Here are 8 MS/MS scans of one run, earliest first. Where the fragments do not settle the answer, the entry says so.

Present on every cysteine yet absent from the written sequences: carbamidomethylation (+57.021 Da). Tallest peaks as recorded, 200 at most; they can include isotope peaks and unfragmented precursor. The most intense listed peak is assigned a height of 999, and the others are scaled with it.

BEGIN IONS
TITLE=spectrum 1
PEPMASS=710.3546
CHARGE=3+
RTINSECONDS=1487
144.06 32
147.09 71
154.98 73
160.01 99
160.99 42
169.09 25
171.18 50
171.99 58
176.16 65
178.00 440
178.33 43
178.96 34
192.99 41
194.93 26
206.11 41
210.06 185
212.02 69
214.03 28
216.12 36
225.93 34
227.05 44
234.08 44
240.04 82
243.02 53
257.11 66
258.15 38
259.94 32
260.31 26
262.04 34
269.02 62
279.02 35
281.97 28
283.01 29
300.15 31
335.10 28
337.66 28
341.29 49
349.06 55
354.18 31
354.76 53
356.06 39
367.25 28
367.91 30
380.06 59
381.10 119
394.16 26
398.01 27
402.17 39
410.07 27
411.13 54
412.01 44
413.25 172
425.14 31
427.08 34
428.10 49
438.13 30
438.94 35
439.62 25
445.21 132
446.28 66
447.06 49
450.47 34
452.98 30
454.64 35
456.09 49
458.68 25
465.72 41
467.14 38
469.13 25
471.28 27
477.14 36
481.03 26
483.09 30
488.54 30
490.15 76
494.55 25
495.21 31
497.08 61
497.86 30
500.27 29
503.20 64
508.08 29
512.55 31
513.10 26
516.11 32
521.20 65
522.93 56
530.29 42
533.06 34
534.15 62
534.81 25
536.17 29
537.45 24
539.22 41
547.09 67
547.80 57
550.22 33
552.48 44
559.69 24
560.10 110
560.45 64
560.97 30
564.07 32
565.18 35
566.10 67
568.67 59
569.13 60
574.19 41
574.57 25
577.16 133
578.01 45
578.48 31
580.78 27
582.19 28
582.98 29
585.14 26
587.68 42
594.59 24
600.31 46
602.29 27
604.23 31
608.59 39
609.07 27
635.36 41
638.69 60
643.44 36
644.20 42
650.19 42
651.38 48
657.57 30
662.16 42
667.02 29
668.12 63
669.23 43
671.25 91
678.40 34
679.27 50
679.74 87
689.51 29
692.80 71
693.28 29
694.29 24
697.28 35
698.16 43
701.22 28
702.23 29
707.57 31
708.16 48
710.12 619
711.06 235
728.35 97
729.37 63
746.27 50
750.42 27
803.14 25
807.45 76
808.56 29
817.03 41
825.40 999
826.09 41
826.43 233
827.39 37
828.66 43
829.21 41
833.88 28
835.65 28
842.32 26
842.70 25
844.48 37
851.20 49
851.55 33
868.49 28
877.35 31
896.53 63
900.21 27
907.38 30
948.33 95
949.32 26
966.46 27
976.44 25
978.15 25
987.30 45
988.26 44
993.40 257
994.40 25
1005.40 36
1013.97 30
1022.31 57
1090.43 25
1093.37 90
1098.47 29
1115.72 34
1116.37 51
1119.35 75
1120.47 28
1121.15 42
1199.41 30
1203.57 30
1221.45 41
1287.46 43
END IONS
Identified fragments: 147.09 -> y1 | 300.15 -> b2 | 413.25 -> y8^2 | 445.21 -> y4 | 560.10 -> b9-H2O^2 or b9-NH3^2 | 671.25 -> y6 | 679.74 -> y13^2 | 728.35 -> y7 | 825.40 -> y8 | 993.40 -> y10 | 994.40 -> y10 M+1
ID: (+43.01)-KQQQQSHNNPAPGPEGQLK
P(correct): 0.60

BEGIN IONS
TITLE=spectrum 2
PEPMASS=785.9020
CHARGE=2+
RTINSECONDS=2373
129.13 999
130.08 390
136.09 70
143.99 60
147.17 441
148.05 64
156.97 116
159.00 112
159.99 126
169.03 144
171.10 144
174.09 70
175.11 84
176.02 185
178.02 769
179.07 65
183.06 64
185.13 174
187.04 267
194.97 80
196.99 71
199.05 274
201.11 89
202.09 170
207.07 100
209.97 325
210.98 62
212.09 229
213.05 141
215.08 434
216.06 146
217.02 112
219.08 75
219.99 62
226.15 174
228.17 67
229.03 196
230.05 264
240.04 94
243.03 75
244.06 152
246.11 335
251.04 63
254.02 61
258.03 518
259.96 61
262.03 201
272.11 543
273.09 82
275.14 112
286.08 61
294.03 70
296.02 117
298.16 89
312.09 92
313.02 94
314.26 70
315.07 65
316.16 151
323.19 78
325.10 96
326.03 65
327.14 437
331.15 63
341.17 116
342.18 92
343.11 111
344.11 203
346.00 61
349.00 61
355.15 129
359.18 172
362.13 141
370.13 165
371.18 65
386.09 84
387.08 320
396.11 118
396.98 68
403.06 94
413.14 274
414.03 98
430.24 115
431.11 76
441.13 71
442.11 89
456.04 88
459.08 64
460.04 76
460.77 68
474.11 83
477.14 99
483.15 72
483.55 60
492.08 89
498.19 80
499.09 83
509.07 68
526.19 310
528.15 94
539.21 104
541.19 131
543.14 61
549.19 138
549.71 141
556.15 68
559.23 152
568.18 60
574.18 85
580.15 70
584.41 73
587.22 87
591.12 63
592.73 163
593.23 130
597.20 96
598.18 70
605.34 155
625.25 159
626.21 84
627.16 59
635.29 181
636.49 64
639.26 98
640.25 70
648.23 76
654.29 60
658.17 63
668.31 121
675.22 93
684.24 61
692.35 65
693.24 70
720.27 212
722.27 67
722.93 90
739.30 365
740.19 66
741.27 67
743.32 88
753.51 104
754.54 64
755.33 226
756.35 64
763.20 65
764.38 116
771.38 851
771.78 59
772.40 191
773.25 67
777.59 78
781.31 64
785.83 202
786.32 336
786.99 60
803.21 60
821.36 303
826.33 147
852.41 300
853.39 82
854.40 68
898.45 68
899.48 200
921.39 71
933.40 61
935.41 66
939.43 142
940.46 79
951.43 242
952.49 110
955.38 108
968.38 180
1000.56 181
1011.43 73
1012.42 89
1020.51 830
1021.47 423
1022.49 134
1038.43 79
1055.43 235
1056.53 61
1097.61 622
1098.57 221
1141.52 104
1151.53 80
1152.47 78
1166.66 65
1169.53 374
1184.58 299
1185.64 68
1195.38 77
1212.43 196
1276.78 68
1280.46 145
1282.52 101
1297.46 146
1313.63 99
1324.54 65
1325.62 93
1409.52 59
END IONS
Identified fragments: 129.13 -> y1-H2O | 147.17 -> y1 | 159.00 -> b1 | 228.17 -> y2-H2O | 230.05 -> a2 | 240.04 -> b2-H2O | 246.11 -> y2 | 258.03 -> b2 | 341.17 -> y3-H2O | 359.18 -> y3 | 387.08 -> b3 | 430.24 -> y4 | 456.04 -> b4-H2O | 474.11 -> b4 | 543.14 -> a5 | 559.23 -> y5 | 592.73 -> y11^2 | 654.29 -> b6-H2O | 771.38 -> y7 | 899.48 -> y8 | 1000.56 -> y9 | 1012.42 -> b9 | 1097.61 -> y10 | 1098.57 -> y10 M+1 | 1141.52 -> b10 | 1166.66 -> y11-H2O | 1184.58 -> y11 | 1185.64 -> y11 M+1 | 1195.38 -> b11-NH3 | 1212.43 -> b11 | 1313.63 -> y12 | 1325.62 -> b12
ID: (+43.01)-DVESPTKPDEALVK
P(correct): 0.80

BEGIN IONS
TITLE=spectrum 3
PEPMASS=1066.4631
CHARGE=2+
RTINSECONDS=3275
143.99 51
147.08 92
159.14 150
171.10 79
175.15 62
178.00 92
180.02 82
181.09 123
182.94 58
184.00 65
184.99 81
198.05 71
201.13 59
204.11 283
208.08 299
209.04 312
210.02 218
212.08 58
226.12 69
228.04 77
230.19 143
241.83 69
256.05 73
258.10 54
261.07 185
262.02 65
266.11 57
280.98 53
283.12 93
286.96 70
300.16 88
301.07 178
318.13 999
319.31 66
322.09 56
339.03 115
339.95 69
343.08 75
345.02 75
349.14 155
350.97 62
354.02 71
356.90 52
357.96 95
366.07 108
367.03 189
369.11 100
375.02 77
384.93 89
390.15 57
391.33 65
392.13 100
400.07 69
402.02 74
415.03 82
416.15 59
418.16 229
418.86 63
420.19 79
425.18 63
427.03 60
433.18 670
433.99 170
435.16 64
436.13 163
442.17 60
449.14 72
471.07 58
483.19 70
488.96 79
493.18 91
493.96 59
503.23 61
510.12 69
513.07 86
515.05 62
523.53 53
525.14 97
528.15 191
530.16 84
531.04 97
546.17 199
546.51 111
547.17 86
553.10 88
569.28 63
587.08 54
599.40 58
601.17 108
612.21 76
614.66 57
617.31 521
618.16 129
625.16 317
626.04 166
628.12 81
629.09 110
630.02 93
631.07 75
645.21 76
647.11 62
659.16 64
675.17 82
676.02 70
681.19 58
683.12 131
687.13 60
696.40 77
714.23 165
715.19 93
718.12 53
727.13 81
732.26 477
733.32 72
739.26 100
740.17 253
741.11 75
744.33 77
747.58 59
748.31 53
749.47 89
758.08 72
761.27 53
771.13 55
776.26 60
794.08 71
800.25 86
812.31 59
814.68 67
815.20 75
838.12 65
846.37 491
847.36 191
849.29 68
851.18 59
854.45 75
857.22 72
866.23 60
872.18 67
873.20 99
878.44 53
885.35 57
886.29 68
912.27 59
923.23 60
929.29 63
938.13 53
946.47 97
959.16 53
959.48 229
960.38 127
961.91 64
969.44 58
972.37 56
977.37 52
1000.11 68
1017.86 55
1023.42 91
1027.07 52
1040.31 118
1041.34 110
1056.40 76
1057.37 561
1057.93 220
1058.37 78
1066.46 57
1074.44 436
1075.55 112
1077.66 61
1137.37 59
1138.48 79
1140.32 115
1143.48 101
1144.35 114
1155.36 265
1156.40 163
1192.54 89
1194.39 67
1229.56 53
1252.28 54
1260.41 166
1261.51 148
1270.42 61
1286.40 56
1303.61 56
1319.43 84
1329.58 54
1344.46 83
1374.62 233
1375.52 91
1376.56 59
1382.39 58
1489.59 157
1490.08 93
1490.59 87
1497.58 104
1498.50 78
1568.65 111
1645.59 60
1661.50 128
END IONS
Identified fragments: 147.08 -> y1 | 159.14 -> W immonium | 198.05 -> a2 | 204.11 -> y2 | 208.08 -> b2-H2O | 209.04 -> b2-NH3 | 226.12 -> b2 | 261.07 -> y3 | 266.11 -> b3-NH3 | 283.12 -> b3 | 300.16 -> y4-H2O | 301.07 -> y4-NH3 | 318.13 -> y4 | 366.07 -> b4-H2O | 367.03 -> b4-NH3 | 433.18 -> y5 | 433.99 -> y5 M+1 | 510.12 -> b6-H2O | 528.15 -> b6 | 546.17 -> y6 | 617.31 -> y7 | 618.16 -> y7 M+1 | 625.16 -> b7-H2O | 626.04 -> b7-H2O M+1 | 732.26 -> y8 | 733.32 -> y8 M+1 | 740.17 -> b8-H2O | 741.11 -> b8-H2O M+1 | 846.37 -> y9 | 847.36 -> y9 M+1 | 959.48 -> y10 | 960.38 -> y10 M+1 | 1040.31 -> b10-H2O | 1056.40 -> y11-H2O | 1057.37 -> precursor-H2O^2 | 1074.44 -> y11 | 1075.55 -> y11 M+1 | 1155.36 -> b11-H2O | 1260.41 -> y12 | 1261.51 -> y12 M+1 | 1286.40 -> b12 | 1374.62 -> y13 | 1375.52 -> y13 M+1 | 1489.59 -> y14 | 1497.58 -> b14-H2O | 1568.65 -> b15-H2O
ID: QPGTSGN(+0.98)DNWDLNDALDGGGK
P(correct): 0.50
Competing matches: QPGTSGNDN(+0.98)WDLNDALDGGGK 0.35
Positional isomers that this scan does not fully resolve.

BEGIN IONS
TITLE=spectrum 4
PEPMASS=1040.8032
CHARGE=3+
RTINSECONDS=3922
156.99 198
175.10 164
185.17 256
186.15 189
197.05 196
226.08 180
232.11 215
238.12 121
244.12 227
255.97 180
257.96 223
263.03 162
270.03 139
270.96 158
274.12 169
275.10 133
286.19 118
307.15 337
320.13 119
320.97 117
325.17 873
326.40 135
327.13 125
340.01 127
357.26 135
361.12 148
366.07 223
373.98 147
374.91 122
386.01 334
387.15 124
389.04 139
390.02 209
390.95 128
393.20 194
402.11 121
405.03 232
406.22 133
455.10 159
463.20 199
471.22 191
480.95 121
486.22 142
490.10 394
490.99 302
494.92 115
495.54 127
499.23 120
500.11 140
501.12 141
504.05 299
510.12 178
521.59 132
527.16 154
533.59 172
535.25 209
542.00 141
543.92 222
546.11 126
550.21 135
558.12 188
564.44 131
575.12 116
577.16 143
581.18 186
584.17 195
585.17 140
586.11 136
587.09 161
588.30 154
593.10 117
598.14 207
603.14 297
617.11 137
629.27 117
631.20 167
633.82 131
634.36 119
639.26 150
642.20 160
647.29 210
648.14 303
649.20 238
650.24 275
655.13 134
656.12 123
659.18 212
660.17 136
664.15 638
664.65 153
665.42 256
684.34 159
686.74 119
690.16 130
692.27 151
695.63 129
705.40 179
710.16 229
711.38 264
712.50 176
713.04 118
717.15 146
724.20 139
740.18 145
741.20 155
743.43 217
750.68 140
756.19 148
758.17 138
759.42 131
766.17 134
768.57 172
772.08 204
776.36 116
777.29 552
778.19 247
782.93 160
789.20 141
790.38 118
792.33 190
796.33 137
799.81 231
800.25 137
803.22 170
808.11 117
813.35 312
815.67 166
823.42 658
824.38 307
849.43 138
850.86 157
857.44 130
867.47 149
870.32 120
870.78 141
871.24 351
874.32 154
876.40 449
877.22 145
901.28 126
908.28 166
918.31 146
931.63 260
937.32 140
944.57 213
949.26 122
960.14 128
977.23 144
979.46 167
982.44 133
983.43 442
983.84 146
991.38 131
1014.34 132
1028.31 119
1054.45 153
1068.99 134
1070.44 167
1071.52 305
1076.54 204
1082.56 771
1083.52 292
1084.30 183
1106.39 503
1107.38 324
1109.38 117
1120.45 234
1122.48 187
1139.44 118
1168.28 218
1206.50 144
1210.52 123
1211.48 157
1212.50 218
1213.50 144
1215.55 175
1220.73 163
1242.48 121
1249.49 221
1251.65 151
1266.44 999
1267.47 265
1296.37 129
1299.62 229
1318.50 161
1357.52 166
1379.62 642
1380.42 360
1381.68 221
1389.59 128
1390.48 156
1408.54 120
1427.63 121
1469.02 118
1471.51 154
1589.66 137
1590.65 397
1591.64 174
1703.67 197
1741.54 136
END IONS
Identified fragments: 226.08 -> b2 | 307.15 -> b3-H2O | 325.17 -> b3 | 486.22 -> y4-H2O | 664.15 -> y5 | 692.27 -> b6-H2O | 777.29 -> y6 | 778.19 -> y6 M+1 | 813.35 -> b14-H2O^2 or b14-NH3^2 | 823.42 -> b7 | 824.38 -> b7 M+1 | 871.24 -> b15^2 | 876.40 -> y7 | 877.22 -> y7 M+1 | 983.43 -> b8 | 991.38 -> y8 | 1082.56 -> b9 | 1083.52 -> b9 M+1 | 1106.39 -> y9 | 1107.38 -> y9 M+1 | 1242.48 -> b10 | 1249.49 -> y10-NH3 | 1266.44 -> y10 | 1267.47 -> y10 M+1 | 1357.52 -> b11 | 1379.62 -> y11 | 1380.42 -> y11 M+1 | 1471.51 -> b12
ID: KPVPCQICVCDNGNVLCDDVICDELK
P(correct): 0.99

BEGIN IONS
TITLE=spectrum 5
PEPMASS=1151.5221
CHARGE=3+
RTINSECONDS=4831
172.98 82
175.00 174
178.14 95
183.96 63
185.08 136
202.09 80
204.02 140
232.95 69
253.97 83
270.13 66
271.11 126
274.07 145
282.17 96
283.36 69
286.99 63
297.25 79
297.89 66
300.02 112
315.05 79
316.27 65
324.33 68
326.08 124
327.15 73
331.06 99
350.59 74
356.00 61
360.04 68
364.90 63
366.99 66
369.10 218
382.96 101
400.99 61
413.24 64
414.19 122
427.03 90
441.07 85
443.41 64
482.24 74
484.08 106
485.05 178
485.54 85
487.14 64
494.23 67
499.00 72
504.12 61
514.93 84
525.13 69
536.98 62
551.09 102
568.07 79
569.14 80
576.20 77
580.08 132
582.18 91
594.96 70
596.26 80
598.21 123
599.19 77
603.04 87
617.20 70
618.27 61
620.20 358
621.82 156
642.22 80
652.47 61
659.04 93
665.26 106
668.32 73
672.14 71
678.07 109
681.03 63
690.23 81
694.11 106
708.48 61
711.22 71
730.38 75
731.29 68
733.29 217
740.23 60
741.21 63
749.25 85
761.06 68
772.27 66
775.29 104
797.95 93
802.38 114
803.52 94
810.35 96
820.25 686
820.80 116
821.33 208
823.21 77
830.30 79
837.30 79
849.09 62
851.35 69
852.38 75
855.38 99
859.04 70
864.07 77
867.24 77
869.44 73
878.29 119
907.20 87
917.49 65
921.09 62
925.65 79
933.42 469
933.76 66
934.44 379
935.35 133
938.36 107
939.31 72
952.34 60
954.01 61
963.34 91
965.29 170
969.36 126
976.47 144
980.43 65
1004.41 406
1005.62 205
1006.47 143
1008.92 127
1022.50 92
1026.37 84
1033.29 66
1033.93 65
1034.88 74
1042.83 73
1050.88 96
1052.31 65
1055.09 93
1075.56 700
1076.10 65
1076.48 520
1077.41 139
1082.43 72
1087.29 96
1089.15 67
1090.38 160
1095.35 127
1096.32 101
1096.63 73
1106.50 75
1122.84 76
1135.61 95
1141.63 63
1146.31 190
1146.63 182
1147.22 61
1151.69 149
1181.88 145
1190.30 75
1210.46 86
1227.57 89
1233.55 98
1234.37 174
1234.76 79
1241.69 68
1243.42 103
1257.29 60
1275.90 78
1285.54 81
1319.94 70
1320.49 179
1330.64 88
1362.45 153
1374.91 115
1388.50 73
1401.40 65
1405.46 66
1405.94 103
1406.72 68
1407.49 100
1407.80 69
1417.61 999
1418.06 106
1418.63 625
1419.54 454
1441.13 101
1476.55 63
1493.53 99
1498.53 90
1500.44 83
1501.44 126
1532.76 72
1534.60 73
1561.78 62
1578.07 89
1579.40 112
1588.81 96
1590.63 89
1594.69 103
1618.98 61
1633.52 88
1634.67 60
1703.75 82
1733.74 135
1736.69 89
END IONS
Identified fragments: no ion series assigned
ID: unidentified

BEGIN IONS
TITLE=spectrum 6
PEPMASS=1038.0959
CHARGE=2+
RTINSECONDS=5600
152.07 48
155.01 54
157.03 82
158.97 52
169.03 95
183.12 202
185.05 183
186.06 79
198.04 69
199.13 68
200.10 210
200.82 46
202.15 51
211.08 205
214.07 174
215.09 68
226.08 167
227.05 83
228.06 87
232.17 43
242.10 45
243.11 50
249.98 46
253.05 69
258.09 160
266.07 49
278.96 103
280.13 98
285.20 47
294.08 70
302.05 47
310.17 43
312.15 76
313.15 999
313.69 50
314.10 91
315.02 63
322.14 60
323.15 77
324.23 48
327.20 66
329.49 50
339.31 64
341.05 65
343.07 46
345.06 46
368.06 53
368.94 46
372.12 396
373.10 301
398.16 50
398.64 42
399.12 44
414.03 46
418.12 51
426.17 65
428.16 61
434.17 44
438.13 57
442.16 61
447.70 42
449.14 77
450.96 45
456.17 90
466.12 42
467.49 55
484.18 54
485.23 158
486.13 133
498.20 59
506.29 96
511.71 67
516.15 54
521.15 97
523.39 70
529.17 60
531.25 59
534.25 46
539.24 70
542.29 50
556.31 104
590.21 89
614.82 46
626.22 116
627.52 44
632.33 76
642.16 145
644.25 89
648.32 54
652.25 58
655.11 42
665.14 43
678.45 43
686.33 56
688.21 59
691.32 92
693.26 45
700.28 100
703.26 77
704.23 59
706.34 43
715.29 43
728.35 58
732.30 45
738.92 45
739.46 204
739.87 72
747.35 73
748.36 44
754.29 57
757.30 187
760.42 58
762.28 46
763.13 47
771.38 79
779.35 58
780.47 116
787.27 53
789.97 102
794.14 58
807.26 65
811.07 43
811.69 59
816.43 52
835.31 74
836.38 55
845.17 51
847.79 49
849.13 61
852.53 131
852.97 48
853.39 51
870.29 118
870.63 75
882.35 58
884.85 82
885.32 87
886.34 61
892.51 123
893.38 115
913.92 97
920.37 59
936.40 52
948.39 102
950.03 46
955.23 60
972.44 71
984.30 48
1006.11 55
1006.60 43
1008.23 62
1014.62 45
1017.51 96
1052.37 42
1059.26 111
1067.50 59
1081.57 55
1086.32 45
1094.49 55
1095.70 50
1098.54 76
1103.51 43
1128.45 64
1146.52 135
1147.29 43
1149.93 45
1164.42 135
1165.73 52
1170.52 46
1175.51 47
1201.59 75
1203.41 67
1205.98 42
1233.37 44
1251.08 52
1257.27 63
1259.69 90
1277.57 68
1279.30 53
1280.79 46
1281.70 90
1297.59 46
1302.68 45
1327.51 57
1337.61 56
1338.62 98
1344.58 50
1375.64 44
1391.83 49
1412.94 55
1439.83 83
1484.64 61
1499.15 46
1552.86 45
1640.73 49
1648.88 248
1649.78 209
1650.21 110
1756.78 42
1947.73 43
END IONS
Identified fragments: no ion series assigned
ID: unassigned

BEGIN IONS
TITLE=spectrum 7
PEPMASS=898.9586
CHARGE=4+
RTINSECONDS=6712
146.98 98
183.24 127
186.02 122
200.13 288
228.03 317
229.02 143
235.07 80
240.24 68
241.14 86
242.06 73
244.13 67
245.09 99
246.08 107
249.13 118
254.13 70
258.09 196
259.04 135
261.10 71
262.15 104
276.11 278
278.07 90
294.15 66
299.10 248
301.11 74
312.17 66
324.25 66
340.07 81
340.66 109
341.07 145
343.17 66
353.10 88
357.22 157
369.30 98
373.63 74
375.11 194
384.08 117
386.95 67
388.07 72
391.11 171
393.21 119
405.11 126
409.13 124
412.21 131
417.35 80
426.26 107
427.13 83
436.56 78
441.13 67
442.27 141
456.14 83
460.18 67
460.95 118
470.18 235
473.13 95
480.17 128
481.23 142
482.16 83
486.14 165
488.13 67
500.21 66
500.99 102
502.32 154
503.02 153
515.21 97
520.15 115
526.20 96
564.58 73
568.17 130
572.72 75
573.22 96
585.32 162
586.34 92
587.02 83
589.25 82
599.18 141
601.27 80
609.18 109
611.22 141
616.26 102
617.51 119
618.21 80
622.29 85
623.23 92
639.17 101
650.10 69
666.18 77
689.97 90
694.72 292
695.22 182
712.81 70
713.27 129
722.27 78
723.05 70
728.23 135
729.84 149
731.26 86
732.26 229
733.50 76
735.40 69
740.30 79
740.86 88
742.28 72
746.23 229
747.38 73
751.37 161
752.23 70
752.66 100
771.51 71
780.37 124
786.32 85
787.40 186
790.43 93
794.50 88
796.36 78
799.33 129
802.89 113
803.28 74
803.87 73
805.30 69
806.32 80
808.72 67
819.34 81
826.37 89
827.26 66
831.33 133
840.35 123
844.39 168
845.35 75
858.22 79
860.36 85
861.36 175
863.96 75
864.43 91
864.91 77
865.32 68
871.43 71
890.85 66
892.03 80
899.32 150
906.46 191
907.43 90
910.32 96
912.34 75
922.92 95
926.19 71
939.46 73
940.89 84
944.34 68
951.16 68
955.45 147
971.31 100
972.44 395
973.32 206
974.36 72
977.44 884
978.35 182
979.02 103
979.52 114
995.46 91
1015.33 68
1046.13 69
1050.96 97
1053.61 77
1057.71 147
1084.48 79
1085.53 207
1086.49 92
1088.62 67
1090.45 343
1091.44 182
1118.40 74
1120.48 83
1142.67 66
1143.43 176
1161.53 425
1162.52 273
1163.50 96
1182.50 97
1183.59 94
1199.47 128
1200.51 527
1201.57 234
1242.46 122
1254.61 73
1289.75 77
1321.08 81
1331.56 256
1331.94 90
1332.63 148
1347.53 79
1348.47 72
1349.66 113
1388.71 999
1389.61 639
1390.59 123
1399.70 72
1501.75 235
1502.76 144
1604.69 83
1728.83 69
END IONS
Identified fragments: 146.98 -> y1 | 228.03 -> y2-H2O | 246.08 -> y2 | 357.22 -> b3 | 373.63 -> y6^2 | 393.21 -> y3 | 442.27 -> a4 | 470.18 -> b4 | 480.17 -> y4 | 585.32 -> b5 | 746.23 -> y6 | 747.38 -> y6 M+1 | 787.40 -> b7 | 802.89 -> b14^2 | 826.37 -> b8-H2O | 844.39 -> b8 | 845.35 -> b8 M+1 | 864.91 -> y16^2 | 906.46 -> y7 | 907.43 -> y7 M+1 | 955.45 -> b9-NH3 | 972.44 -> b9 | 973.32 -> b9 M+1 | 977.44 -> y8 | 978.35 -> y8 M+1 | 1085.53 -> b10 | 1086.49 -> b10 M+1 | 1090.45 -> y9 | 1091.44 -> y9 M+1 | 1161.53 -> y10 | 1162.52 -> y10 M+1 | 1182.50 -> b11-H2O | 1200.51 -> b11 | 1201.57 -> b11 M+1 | 1254.61 -> y22^2 | 1331.56 -> y12 | 1347.53 -> b12 | 1348.47 -> b12 M+1 | 1388.71 -> y13 | 1389.61 -> y13 M+1 | 1501.75 -> y14 | 1502.76 -> y14 M+1 | 1604.69 -> b14 | 1728.83 -> y16
ID: KLDLN(+0.98)SDGQLDFQEFLNLIGGLAIACHESFVK
P(correct): 0.98

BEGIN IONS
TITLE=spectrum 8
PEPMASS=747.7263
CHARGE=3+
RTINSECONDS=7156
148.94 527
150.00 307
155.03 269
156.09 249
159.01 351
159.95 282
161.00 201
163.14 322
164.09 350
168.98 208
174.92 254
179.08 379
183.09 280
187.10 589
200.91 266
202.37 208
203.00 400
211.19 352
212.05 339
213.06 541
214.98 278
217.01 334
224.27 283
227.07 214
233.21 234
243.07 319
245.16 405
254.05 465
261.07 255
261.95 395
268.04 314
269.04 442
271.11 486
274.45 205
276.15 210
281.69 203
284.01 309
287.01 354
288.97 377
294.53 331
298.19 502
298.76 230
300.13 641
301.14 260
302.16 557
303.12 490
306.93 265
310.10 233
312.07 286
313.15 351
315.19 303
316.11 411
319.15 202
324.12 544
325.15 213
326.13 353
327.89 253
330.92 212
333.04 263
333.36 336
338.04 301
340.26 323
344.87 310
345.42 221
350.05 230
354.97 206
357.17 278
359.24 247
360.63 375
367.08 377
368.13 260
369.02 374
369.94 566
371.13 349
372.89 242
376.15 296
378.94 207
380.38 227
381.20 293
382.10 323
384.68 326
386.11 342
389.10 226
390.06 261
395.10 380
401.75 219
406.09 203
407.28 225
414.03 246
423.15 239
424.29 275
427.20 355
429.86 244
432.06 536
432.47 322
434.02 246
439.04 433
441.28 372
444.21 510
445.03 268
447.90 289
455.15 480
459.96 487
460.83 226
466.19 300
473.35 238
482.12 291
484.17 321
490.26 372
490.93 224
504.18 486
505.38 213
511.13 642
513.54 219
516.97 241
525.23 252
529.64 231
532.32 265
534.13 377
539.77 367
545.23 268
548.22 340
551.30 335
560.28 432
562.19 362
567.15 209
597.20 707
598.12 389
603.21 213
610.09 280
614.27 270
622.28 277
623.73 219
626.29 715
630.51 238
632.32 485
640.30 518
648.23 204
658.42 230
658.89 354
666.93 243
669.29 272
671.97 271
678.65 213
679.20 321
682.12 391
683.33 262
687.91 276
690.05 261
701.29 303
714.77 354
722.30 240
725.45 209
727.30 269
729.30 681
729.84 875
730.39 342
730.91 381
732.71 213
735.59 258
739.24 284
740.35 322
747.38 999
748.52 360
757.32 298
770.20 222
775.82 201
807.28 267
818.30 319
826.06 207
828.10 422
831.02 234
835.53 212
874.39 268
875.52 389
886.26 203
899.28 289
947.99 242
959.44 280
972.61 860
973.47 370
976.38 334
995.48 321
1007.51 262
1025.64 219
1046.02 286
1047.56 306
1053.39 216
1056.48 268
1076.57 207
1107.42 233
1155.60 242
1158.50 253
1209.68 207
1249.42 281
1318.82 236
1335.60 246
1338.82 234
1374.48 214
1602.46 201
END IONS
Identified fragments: 159.01 -> W immonium | 333.04 -> y2 | 432.06 -> y3 | 632.32 -> y5 | 757.32 -> b7 | 818.30 -> y7 | 875.52 -> y8 | 959.44 -> b9 | 972.61 -> y9 | 973.47 -> y9 M+1
ID: ATVVCLISDFYPGSVTVVWK
P(correct): 0.80

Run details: Proteolysis: trypsin. These are HCD spectra. Fragment m/z values are accurate only to about 0.5.